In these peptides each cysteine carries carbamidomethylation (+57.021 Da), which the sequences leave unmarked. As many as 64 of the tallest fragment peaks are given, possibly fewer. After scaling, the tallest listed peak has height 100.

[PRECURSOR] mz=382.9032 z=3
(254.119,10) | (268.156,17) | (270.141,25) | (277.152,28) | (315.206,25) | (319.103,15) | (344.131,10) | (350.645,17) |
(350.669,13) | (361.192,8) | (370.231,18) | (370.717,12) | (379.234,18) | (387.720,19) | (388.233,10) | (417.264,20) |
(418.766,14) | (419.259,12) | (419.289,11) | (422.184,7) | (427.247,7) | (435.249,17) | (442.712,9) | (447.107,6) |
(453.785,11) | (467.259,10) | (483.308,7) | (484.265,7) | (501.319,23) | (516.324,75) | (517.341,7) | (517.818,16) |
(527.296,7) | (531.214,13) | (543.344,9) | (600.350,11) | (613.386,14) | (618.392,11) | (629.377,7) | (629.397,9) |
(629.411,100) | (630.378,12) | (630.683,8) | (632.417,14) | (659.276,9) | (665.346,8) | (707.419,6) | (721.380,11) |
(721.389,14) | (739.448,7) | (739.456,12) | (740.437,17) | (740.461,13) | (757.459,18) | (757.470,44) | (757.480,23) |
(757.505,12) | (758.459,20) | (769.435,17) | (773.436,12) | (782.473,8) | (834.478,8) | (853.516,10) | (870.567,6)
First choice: LYIQLVNRK
Certainty: confident
Modifications: none
Error: -3.7 ppm
Cleavages seen: 5 of 8
From protein: Uncharacterized protein (NEF87_002918, A0ABY6HSZ6)
Order not shown by the fragments: L1-Y2, N7-K9
Ions assigned:
- 277.152: b2
- 315.206: y5 2+
- 370.717: y6-NH3 2+
- 379.234: y6 2+
- 417.264: y3
- 483.308: internal-LVNR
- 516.324: y4
- 629.411: y5
- 740.437: y6-NH3
- 757.470: y6
- 853.516: y7-NH3
- 870.567: y7

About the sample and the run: Biological source: Candidatus Lokiarchaeum ossiferum. Experimental condition: material: formaldehyde-crosslinked cell lysate; treatment: anti-Lokiactin antibody pull-down; extract: immunoprecipitation, on-bead digest. The protease here was trypsin. What were the spectra measured on? timsTOF HT.